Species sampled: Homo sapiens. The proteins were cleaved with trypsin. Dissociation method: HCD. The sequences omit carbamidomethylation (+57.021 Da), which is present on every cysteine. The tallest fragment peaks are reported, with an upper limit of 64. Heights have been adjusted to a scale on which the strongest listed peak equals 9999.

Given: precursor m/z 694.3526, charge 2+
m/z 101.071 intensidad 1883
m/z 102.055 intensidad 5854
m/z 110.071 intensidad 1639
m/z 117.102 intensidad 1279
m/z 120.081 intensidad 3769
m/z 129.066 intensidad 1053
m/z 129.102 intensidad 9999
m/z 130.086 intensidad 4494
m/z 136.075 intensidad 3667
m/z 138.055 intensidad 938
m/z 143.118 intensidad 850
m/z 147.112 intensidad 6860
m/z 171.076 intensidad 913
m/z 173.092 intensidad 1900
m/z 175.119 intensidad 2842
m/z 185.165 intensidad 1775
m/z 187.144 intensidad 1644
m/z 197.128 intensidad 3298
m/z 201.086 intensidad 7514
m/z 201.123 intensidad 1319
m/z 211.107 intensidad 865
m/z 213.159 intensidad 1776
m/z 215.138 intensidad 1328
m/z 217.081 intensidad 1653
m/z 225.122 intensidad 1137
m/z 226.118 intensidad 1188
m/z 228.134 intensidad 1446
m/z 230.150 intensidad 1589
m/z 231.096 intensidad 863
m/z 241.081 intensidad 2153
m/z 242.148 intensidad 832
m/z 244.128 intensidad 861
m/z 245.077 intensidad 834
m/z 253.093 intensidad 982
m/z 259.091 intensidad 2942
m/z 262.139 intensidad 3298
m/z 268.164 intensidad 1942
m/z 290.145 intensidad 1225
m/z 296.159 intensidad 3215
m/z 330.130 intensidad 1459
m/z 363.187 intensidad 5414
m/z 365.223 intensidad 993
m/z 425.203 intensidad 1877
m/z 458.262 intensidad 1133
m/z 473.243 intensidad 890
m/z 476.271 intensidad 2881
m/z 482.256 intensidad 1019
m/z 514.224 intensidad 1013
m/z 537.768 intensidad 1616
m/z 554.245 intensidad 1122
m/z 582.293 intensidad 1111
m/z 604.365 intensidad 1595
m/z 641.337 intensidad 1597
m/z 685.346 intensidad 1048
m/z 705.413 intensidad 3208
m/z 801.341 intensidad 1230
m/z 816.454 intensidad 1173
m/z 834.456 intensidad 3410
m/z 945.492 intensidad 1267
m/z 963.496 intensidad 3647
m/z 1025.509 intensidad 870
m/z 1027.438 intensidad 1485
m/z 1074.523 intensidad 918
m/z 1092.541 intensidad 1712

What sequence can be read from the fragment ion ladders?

Charge 2+ and m/z 694.3526 put the neutral mass of the precursor at 1386.691 Da.

From the C-terminus, the y series, with water plus one proton (19.018) as its origin:
y1 147.112: +128.094 = K
y2 262.139: +115.027 = D
y3 363.187: +101.048 = T
y4 476.271: +113.084 = L/I
y5 604.365: +128.094 = K
y6 705.413: +101.048 = T
y7 834.456: +129.043 = E
y8 963.496: +129.040 = E
y9 1092.541: +129.045 = E
What remains between the final y ion and the whole peptide (MH+)? 295.16 = a stretch of undetermined residues

b series, read from the N-terminus, beginning at a proton (1.007):
b? 225.122: +224.115 = a stretch of undetermined residues
b? 296.159: +71.037 = A
b? 425.203: +129.044 = E
b? 554.245: +129.042 = E
b? 1025.509: +471.264 = a stretch of undetermined residues
Final b -> MH+ less water: 344.18 = a stretch of undetermined residues

Together the steps give {224.115}AEEETKLTDK, with each open stretch written as its mass. L is written for L/I.

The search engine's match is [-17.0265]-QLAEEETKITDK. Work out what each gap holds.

Gap 224.115 -> [-17.0265]-QL (224.116)
The whole peptide comes to 1386.688 Da, against 1386.691 measured.

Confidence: 99%
Labelled peaks: y1-H2O = 129.10; int AE = 201.09; y1 = 147.11; E immonium = 102.06; y3 = 363.19; y1-NH3 = 130.09; y8 = 963.50; y7 = 834.46; a2 = 197.13; y2 = 262.14; b3 = 296.16; y6 = 705.41; int EE = 259.09; y4 = 476.27; int EE-H2O = 241.08; a3 = 268.16; int AE-CO = 173.09; Q immonium = 101.07; b4 = 425.20; y9 = 1092.54; int TD = 217.08; int IT-CO = 187.14; y9-H2O²⁺ = 537.77; y5 = 604.37; int TK = 230.15; int AEE = 330.13; int IT = 215.14; y8-H2O = 945.49; b2 = 225.12; y4-H2O = 458.26; b5 = 554.25; y10²⁺ = 582.29; p-H2O²⁺ = 685.35; y8²⁺ = 482.26; y9-H2O = 1074.52; y8-H2O²⁺ = 473.24; b9 = 1025.51; int ET = 231.10; y2-H2O = 244.13